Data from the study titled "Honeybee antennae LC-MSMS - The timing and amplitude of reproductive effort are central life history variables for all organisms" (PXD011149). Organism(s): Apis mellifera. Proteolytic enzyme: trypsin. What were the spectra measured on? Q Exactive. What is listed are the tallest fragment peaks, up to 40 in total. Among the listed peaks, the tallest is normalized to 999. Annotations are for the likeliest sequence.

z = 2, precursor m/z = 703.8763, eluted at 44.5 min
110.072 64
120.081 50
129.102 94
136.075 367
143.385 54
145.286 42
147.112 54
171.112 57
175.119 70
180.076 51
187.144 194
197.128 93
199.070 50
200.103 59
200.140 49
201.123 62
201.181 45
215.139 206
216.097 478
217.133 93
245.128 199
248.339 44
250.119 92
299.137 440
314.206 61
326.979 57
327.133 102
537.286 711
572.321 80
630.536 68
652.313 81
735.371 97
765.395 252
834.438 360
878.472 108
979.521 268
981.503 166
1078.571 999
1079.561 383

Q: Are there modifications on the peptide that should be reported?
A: No reportable modification.

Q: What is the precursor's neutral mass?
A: Take the m/z, subtract 1.00728, multiply what remains by 2, and you get 1405.738 Da.

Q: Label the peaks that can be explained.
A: 175.119 is y1 +R; 572.321 is y5; 834.438 is y7 +YV; 981.503 is y8 +F; 1078.571 is y9 +P; 216.097 is b2 +TN; 199.070 is b2-NH3; 120.081 is imm(F); 136.075 is imm(Y)

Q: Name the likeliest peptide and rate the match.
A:
#1 TNIPFYVATQPR, 99%